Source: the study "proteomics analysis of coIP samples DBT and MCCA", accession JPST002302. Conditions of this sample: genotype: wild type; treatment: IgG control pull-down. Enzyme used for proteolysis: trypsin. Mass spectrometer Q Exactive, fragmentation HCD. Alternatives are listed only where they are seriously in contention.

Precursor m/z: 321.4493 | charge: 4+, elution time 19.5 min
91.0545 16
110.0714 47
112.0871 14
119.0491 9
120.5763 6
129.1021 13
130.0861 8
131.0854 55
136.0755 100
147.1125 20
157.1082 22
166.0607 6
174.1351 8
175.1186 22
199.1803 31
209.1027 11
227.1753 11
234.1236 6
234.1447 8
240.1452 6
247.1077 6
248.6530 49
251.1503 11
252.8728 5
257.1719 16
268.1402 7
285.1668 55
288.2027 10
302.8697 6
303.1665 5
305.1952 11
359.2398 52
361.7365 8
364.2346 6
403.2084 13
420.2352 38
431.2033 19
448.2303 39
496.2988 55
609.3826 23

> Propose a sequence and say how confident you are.
RQYLLLHALR [99%]

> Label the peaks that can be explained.
110.0714 immonium H | 112.0871 immonium R-17 | 136.0755 immonium Y | 157.1082 y(1)-18 | 175.1186 y(1) | 199.1803 internal LL-28 | 209.1027 internal HA | 227.1753 internal LL | 248.6530 y(4)^2 | 251.1503 internal LH | 257.1719 a(2) | 268.1402 b(2)-17 | 285.1668 b(2) | 288.2027 y(2) | 305.1952 y(5)^2 | 359.2398 y(3) | 361.7365 y(6)^2 | 364.2346 internal LLH | 420.2352 a(3) | 431.2033 b(3)-17 | 448.2303 b(3) | 496.2988 y(4) | 609.3826 y(5)

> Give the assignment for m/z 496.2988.
m/z: 496.2988 | Ion: y(4) | Description: the last 4 residues (HALR), charge 1+

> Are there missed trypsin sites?
The number of missed sites is 1: after R1.

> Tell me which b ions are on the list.
b2 and b3.

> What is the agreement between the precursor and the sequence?
The mass error is +0.9 ppm, as the calculated m/z is 321.4490.